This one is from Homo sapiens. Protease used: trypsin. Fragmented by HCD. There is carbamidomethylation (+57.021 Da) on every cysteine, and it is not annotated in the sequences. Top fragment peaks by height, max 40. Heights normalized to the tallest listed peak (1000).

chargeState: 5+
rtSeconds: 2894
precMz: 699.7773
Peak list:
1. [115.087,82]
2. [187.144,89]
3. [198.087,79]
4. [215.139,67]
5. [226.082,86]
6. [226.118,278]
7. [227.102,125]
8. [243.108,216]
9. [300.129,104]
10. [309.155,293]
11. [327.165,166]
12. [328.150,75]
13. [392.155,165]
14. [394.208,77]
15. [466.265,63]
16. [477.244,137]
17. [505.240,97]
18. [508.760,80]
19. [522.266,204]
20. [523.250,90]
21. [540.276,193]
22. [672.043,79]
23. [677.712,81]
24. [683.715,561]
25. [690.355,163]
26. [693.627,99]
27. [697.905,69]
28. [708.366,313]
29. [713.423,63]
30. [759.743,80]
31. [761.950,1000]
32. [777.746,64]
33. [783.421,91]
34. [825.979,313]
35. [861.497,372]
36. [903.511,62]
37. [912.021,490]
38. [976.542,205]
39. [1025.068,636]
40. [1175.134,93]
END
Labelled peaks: int TL-CO 187.144, int TL 215.139, b_2-NH3 226.082, int PQ 226.118, int PE 227.102, b_2 243.108, int AGGN 300.129, int PQT-H2O 309.155, int PQT 327.165, int PET 328.150, int PAPQ 394.208, int PSLPA 466.265, b_5-H2O 522.266, b_5-NH3 523.250, b_5 540.276, y_19³⁺ 683.715, b_7-H2O 690.355, b_7 708.366, y_13²⁺ 713.423, y_22³⁺ 759.743, y_14²⁺ 761.950, y_23³⁺ 783.421, y_15²⁺ 825.979, y_16²⁺ 861.497, y_17-NH3²⁺ 903.511, y_17²⁺ 912.021, y_18²⁺ 976.542, y_19²⁺ 1025.068
Suggested sequence: QNPSLPAPQTLAGGNPETAQPHAGTLPRPRPVPK
Assignment confidence: 90%
Other possibilities: n/a
Modifications: none; Elemental formula: C153H248N48O46; Calculated mass: 3493.8542 Da; From protein: Rho GTPase-activating protein 17 (ARHGAP17, Q68EM7); Measured neutral mass: 3493.850 Da